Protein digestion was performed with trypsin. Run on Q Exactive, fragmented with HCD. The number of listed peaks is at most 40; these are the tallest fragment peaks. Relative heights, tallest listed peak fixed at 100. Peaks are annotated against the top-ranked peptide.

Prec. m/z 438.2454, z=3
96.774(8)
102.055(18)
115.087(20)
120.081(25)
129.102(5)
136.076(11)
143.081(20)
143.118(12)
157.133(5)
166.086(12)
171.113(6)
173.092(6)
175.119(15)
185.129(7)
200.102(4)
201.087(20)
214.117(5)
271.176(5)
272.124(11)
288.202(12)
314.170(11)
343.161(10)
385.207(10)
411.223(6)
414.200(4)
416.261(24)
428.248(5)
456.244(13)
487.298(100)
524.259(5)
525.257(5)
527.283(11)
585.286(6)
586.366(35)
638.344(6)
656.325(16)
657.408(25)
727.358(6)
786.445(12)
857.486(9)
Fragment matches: 487.298: y4+, 586.366: y5+, 657.408: y6+, 416.261: y3+, 143.081: b2+, 201.087: internal-AE, 115.087: a2+, 102.055: E immonium, 656.325: b7+, 175.119: y1+, 456.244: b5+, 288.202: y2+, 786.445: y7+, 143.118: internal-AV-CO, 314.170: internal-AEL, 527.283: b6+, 272.124: internal-AAE, 343.161: b4+, 385.207: internal-AAEL, 857.486: y8+, 185.129: internal-LA, 171.113: internal-AV, 173.092: internal-AE-CO, 727.358: b8+, 214.117: b3+, 157.133: internal-LA-CO, 271.176: y2-NH3+, 428.248: a5+, 200.102: internal-AQ
Match: AAAELAEAVAQLR, secure, 99%
Molecular formula: C56H97N17O19
Theoretical neutral mass: 1311.7147 Da
Precursor error: -0.2 ppm
Matched intensity: 83%
Bond coverage: 11 of 12
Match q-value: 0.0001
Measured neutral mass: 1311.714 Da